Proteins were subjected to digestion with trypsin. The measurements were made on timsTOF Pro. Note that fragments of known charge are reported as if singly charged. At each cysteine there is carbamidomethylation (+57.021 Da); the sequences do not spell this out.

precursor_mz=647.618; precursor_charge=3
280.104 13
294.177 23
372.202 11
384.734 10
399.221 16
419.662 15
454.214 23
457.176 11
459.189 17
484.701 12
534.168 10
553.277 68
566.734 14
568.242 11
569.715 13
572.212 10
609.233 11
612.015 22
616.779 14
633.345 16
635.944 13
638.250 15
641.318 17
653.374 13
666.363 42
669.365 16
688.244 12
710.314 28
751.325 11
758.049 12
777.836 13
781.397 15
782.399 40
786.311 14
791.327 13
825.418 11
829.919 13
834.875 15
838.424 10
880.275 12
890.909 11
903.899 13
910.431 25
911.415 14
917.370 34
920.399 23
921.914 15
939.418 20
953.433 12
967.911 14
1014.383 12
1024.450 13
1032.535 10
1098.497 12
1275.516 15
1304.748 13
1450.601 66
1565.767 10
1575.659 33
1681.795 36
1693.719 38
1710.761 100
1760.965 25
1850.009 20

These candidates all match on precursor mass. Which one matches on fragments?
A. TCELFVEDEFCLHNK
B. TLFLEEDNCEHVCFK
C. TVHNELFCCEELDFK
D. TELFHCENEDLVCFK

D, which is TELFHCENEDLVCFK. b and y ions with a match: 1 for A, 4 for B, 2 for C and 13 for D.

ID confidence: 99%
Assigned peaks: 294.18 y2+ | 454.21 y3+ | 553.28 y4+ | 666.36 y5+ | 781.40 y6+ | 910.43 y7+ | 1450.60 y11+ | 1710.76 y13+ | 920.40 y14++ | 917.37 b7+ | 459.19 b7++ | 1275.52 b10+ | 638.25 b10++ | 1693.72 y13-NH3+ | 911.42 y14-H2O++ | 1014.38 b8-NH3+